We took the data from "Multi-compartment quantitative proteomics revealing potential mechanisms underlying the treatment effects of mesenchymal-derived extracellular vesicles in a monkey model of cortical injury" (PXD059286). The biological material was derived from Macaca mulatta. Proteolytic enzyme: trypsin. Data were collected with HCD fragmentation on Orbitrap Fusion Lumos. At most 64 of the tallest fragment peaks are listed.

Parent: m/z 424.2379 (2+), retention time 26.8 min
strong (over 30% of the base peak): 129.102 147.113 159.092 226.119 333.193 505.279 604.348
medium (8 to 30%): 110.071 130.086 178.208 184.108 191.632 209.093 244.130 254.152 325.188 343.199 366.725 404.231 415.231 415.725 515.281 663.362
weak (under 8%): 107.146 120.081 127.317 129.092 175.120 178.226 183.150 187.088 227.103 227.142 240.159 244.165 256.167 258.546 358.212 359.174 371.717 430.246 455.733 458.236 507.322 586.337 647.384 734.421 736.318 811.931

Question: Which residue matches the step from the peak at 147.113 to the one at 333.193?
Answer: Measured gap 186.080 versus residue mass 186.079: a match to tryptophan (W).

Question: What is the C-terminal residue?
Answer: The residue is lysine (K).

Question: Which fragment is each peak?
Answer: y1 = 147.113; y2 = 333.193; y3 = 404.231; y4 = 505.279; y5 = 604.348; y6++ = 366.725; b2 = 244.130; b3 = 343.199; b5 = 515.281; y1-H2O = 129.102; y1-NH3 = 130.086; y5-H2O = 586.337; y6-NH3++ = 358.212; b2-H2O = 226.119; b2-NH3 = 227.103; b3-H2O = 325.188; prec-H2O++ = 415.231; prec-NH3++ = 415.725; int(TAW) = 359.174; immonium W = 159.092

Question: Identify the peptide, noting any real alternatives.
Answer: DKVTAWK
Match probability: 99%

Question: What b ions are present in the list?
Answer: b2, b3 and b5.

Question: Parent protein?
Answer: Inter-alpha-trypsin inhibitor heavy chain H1 (ITIH1, F7GAT9), residues 115 to 121 (shared; other genes: 1).